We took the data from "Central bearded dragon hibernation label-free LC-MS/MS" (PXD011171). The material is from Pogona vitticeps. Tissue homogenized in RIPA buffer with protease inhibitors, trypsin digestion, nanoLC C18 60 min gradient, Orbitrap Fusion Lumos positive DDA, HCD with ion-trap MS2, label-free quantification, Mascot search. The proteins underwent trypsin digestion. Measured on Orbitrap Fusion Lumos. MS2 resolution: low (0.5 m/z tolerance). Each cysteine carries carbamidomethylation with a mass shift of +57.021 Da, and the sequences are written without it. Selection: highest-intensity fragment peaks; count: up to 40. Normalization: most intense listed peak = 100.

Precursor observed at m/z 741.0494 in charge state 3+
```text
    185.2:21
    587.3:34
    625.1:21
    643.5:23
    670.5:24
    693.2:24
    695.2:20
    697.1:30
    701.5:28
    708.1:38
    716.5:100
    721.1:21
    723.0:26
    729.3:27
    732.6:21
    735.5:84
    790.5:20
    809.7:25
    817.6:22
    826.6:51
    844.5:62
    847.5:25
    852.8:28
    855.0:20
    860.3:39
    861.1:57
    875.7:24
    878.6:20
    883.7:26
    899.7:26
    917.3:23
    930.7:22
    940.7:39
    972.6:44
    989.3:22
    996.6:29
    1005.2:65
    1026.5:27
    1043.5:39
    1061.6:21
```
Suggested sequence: VLELDHKNTQAQQELNNAR
Match probability: 99%
PTMs: none; Molecular formula: C92H153N31O33; Calculated mass: 2220.1247 Da; Explained intensity: 49%; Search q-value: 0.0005; Source protein: DnaJ homolog subfamily C member 7 (DNAJC7, A0A6J0V791); Species: Pogona vitticeps
Peak identities:
ion	m/z
y5	587.3
y6	716.5
y7	844.5
y8	972.6
y9	1043.5
y14++	826.6
y16++	940.7
y17++	1005.2
y17+++	670.5
y18++	1061.6
y18+++	708.1
a2	185.2
b7-H2O or y14-H2O++	817.6
prec-H2O+++	735.5